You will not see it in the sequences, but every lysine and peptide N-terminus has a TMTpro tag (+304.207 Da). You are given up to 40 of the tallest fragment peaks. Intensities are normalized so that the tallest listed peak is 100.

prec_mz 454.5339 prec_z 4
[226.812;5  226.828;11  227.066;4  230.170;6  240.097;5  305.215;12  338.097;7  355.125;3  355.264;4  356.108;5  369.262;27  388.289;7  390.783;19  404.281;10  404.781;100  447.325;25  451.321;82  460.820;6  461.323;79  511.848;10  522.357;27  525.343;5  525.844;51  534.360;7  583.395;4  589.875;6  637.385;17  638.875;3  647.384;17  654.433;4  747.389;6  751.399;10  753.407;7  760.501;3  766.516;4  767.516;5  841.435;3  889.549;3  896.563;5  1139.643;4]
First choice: KAIEQDAK
Assignment confidence: 0.99
Chemical formula: C62[13C]21H142N14[15N]6O23
Intensity explained: 68%
Bond coverage: 7 of 7
Measured neutral mass: 1814.106 Da
Order not shown by the fragments: none
Annotated peaks: {"whole tag": 305.215, "b1++": 369.262, "b2++": 404.781, "y1": 451.321, "b3++": 461.323, "y2": 522.357, "b4++": 525.844, "b5++": 589.875, "y3": 637.385, "b6-NH3++": 638.875, "b6++": 647.384}

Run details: The digestion used trypsin. Acquisition instrument: Orbitrap Fusion Lumos.